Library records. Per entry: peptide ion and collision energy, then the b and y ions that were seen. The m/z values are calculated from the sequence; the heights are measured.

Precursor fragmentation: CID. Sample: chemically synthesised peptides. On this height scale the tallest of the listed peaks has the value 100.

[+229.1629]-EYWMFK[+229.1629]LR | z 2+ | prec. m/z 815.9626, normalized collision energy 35
288.2030(3) "y2"
359.2128(50) "b1"
396.7683(2) "y4 2+"
462.2885(2) "y5 2+"
522.2761(39) "b2"
555.3282(6) "y6 2+"
636.8599(100) "y7 2+"
645.4609(20) "y3"
672.3647(59) "b6 2+"
708.3555(43) "b3"
728.9068(50) "b7 2+"
792.5293(43) "y4"
839.3959(25) "b4"
923.5698(47) "y5"
986.4644(15) "b5"
1109.6492(56) "y6"
1272.7124(70) "y7"
1343.7223(20) "b6"
1456.8063(36) "b7"

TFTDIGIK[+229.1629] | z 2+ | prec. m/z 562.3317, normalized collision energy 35
249.1234(6) "b2"
330.2363(3) "y4 2+"
350.1711(2) "b3"
376.2757(76) "y1"
387.7498(2) "y5 2+"
438.2736(19) "y6 2+"
465.1980(12) "b4"
489.3598(28) "y2"
511.8078(1) "y7 2+"
546.3813(100) "y3"
578.2820(26) "b5"
635.3035(14) "b6"
659.4653(10) "y4"
748.3876(36) "b7"
774.4922(7) "y5"
875.5400(13) "y6"

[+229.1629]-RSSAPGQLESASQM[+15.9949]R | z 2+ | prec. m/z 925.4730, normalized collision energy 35
386.2713(14) "b1"
473.3033(8) "b2"
537.2449(3) "y4"
560.3354(5) "b3"
631.3725(67) "b4"
645.8090(2) "y12 2+"
657.3542(1) "b11 2+"
695.3141(48) "y6"
700.8702(1) "b12 2+"
728.4252(1) "b5"
764.8995(12) "b13 2+"
785.4467(1) "b6"
824.3567(6) "y7"
838.4172(18) "b14 2+"
913.5053(5) "b7"
937.4407(3) "y8"
1026.5894(6) "b8"
1122.5208(1) "y10"
1155.6320(100) "b9"
1219.5736(16) "y11"
1242.6639(4) "b10"
1290.6107(9) "y12"
1313.7010(11) "b11"
1377.6427(9) "y13"
1400.7332(25) "b12"
1464.6747(22) "y14"
1528.7917(6) "b13"
1675.8271(14) "b14"

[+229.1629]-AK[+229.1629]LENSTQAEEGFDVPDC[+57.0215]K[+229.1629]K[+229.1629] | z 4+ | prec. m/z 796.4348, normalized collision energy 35
301.2073(2) "b1"
329.7362(3) "b2 2+"
367.2704(1) "y2 2+"
369.2195(2) "y5 3+"
376.2757(7) "y1"
386.2783(3) "b3 2+"
402.2423(1) "y6 3+"
447.2858(78) "y3 2+"
450.7996(14) "b4 2+"
504.7993(6) "y4 2+"
507.8210(11) "b5 2+"
508.6146(2) "y9 3+"
551.3370(11) "b6 2+"
553.3256(54) "y5 2+"
594.6430(2) "y11 3+"
601.8609(22) "b7 2+"
602.8599(90) "y6 2+"
658.4652(3) "b2"
660.3733(13) "y7 2+"
661.0082(9) "y13 3+"
665.8902(60) "b8 2+"
694.6908(2) "y14 3+"
701.4088(30) "b9 2+"
723.7015(1) "y15 3+"
733.5336(8) "y2"
733.9075(7) "y8 2+"
761.7158(7) "y16 3+"
762.4183(28) "y9 2+"
765.9301(48) "b10 2+"
771.5493(4) "b3"
826.9396(21) "y10 2+"
830.4514(24) "b11 2+"
858.9620(22) "b12 2+"
891.4608(24) "y11 2+"
893.5643(7) "y3"
900.5919(5) "b4"
926.9794(24) "y12 2+"
932.4963(9) "b13 2+"
936.4878(4) "b19 3+"
961.5106(2) "y19 3+"
990.0098(100) "b14 2+"
991.0087(31) "y13 2+"
1008.5912(1) "y4"
1014.6348(3) "b5"
1039.5439(24) "b15 2+"
1041.5325(7) "y14 2+"
1085.0486(3) "y15 2+"
1101.6669(3) "b6"
1105.6440(25) "y5"
1142.0699(8) "y16 2+"
1145.5839(22) "b17 2+"
1202.7145(4) "b7"
1204.7124(3) "y6"
1206.5913(2) "y17 2+"
1319.7394(2) "y7"
1330.7731(2) "b8"
1401.8102(2) "b9"
1530.8528(1) "b10"
1979.0122(1) "b14"

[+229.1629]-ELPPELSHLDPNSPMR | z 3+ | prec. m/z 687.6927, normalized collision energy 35
245.6257(1) "y4 2+"
302.6472(1) "y5 2+"
359.2128(8) "b1"
403.2122(4) "y3"
472.2969(20) "b2"
490.2442(13) "y4"
533.7585(18) "y9 2+"
566.8137(39) "b8 2+"
569.3496(6) "b3"
577.2746(11) "y10 2+"
604.2872(4) "y5"
623.3557(33) "b9 2+"
633.8166(22) "y11 2+"
666.4024(15) "b4"
680.8691(43) "b10 2+"
701.3399(100) "y6"
729.3955(3) "b11 2+"
746.8643(2) "y13 2+"
786.4170(5) "b12 2+"
795.4450(36) "b5"
816.3669(41) "y7"
829.9330(7) "b13 2+"
851.9327(2) "y15 2+"
908.5291(18) "b6"
929.4509(26) "y8"
943.9796(6) "b15 2+"
995.5611(27) "b7"
1066.5099(6) "y9"
1153.5419(3) "y10"

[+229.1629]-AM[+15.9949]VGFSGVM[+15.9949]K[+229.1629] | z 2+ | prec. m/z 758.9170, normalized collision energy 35
301.2073(51) "b1"
376.2757(76) "y1"
383.7202(3) "y5 2+"
448.2427(47) "b2"
457.2544(13) "y6 2+"
485.7651(3) "y7 2+"
523.3112(27) "y2"
535.2993(2) "y8 2+"
547.3112(50) "b3"
604.3326(25) "b4"
608.8170(6) "y9 2+"
622.3796(15) "y3"
679.4010(52) "y4"
751.4010(24) "b5"
766.4330(33) "y5"
838.4330(34) "b6"
895.4545(19) "b7"
913.5015(26) "y6"
970.5229(100) "y7"
994.5229(43) "b8"
1069.5913(37) "y8"
1141.5583(30) "b9"
1216.6267(26) "y9"

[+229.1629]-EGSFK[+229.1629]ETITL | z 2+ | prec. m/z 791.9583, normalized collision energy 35
359.2128(7) "b1"
416.2343(2) "b2"
503.2663(3) "b3"
504.2999(11) "b5 2+"
568.8212(20) "b6 2+"
576.3239(2) "y5"
619.3451(74) "b7 2+"
650.3347(3) "b4"
675.8871(100) "b8 2+"
726.4109(69) "b9 2+"
933.5818(3) "y6"
1007.5926(1) "b5"
1080.6503(3) "y7"
1136.6353(2) "b6"
1167.6823(2) "y8"
1224.7037(10) "y9"
1237.6829(1) "b7"
1350.7670(1) "b8"